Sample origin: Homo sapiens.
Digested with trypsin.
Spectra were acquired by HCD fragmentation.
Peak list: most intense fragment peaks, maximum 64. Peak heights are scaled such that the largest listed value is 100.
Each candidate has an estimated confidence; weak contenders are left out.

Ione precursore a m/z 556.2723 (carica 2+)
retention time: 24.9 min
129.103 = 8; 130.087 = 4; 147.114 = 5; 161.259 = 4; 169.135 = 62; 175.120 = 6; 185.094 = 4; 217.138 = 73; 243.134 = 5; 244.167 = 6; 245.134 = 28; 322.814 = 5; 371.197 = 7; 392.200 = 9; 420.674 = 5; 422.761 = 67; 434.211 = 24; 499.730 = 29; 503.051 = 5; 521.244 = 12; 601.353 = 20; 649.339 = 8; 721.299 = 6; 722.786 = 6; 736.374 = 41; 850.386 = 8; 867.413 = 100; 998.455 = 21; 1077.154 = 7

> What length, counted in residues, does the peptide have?
Residues: 9.

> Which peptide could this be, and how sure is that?
LMMSKENMK (almost certain, 99%)

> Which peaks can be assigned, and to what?
y1 at 147.114, y3 at 392.200, y4 at 521.244, y5 at 649.339, y6 at 736.374, y7 at 867.413, y7^2 at 434.211, y8 at 998.455, y8^2 at 499.730, b2 at 245.134, y1-H2O at 129.103, y1-NH3 at 130.087, y7-NH3 at 850.386, a2 at 217.138

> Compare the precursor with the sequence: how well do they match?
The theoretical m/z is 556.2691, which gives an error of +5.8 ppm.

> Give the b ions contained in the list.
b2.